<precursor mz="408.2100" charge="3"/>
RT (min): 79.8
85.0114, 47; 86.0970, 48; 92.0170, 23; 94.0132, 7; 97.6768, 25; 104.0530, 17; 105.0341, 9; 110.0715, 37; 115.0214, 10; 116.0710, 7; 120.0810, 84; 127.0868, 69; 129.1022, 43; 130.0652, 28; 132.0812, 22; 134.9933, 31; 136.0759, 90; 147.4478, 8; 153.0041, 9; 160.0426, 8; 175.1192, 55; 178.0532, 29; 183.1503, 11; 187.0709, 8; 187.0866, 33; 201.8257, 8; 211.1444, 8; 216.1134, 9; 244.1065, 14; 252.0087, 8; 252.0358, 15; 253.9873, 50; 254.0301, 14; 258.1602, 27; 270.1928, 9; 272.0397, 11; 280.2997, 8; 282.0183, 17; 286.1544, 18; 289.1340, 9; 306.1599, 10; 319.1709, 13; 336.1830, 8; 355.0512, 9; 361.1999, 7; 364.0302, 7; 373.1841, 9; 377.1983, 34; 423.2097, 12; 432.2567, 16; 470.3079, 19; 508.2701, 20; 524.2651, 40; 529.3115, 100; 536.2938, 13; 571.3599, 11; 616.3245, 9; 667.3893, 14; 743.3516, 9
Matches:
1. HRELYFAMR, firm
Modified residues: none | Calculated mass: 1221.6077 Da | Error: +0.4 ppm | Share of listed intensity explained: 33% | Bond coverage: 6 of 8 | Organism: Leishmania tarentolae | Measured neutral mass: 1221.608 Da
Matched peaks:
85.0114, 47 [unknown]; 86.0970, 48 [L/I immonium]; 92.0170, 23 [unknown]; 94.0132, 7 [unknown]; 97.6768, 25 [unknown]; 104.0530, 17 [M immonium]; 105.0341, 9 [unknown]; 110.0715, 37 [H immonium]; 115.0214, 10 [unknown]; 116.0710, 7 [unknown]; 120.0810, 84 [F immonium]; 127.0868, 69 [unknown]; 129.1022, 43 [unknown]; 130.0652, 28 [unknown]; 132.0812, 22 [unknown]; 134.9933, 31 [unknown]; 136.0759, 90 [Y immonium]; 147.4478, 8 [unknown]; 153.0041, 9 [unknown]; 160.0426, 8 [unknown]; 175.1192, 55 [y1]; 178.0532, 29 [unknown]; 183.1503, 11 [unknown]; 187.0709, 8 [unknown]; 187.0866, 33 [unknown]; 201.8257, 8 [unknown]; 211.1444, 8 [unknown]; 216.1134, 9 [unknown]; 244.1065, 14 [unknown]; 252.0087, 8 [unknown]; 252.0358, 15 [unknown]; 253.9873, 50 [unknown]; 254.0301, 14 [unknown]; 258.1602, 27 [unknown]; 270.1928, 9 [unknown]; 272.0397, 11 [unknown]; 280.2997, 8 [unknown]; 282.0183, 17 [unknown]; 286.1544, 18 [unknown]; 289.1340, 9 [y2-NH3]; 306.1599, 10 [y2]; 319.1709, 13 [unknown]; 336.1830, 8 [unknown]; 355.0512, 9 [unknown]; 361.1999, 7 [unknown]; 364.0302, 7 [unknown]; 373.1841, 9 [unknown]; 377.1983, 34 [y3]; 423.2097, 12 [b3]; 432.2567, 16 [unknown]; 470.3079, 19 [unknown]; 508.2701, 20 [unknown]; 524.2651, 40 [y4]; 529.3115, 100 [unknown]; 536.2938, 13 [b4]; 571.3599, 11 [unknown]; 616.3245, 9 [unknown]; 667.3893, 14 [unknown]; 743.3516, 9 [unknown]

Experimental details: Species in the dataset: Leishmania tarentolae and Trypanosoma cruzi cruzi. The peptides result from digestion with trypsin. Instrument: Q Exactive (fragmentation by HCD).